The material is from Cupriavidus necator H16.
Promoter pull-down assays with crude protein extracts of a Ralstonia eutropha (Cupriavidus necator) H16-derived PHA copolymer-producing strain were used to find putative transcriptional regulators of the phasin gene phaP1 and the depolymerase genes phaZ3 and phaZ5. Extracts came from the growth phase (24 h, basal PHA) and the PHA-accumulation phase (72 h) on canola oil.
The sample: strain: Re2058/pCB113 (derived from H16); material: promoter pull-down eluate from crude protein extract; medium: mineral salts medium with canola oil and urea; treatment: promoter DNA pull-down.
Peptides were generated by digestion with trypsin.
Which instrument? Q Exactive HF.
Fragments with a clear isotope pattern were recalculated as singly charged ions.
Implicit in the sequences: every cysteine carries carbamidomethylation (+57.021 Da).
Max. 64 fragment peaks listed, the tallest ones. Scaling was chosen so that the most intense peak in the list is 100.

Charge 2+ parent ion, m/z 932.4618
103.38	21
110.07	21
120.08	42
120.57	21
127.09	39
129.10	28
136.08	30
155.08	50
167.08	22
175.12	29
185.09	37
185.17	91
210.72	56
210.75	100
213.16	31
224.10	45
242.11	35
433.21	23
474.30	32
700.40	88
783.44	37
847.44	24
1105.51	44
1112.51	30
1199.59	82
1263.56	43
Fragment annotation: y(1) at 175.12, y(4) at 474.30, y(6) at 700.40, y(7) at 847.44, y(9) at 1105.51, b(2) at 213.16, y(7)-CH4SO at 783.44, y(11)-CH4SO at 1199.59, a(2) at 185.17, int GPS-H2O at 224.10, int GPS at 242.11, imm F at 120.08
Leading candidate: VIGPSFSAEEM(ox)PEVVTR
Confidence: strong
Modified residues: oxidation on M11
Elemental formula: C81H130N20O28S
Monoisotopic mass: 1862.9084 Da
Explained intensity: 53%
Bond coverage: 6 of 16
Measured neutral mass: 1862.909 Da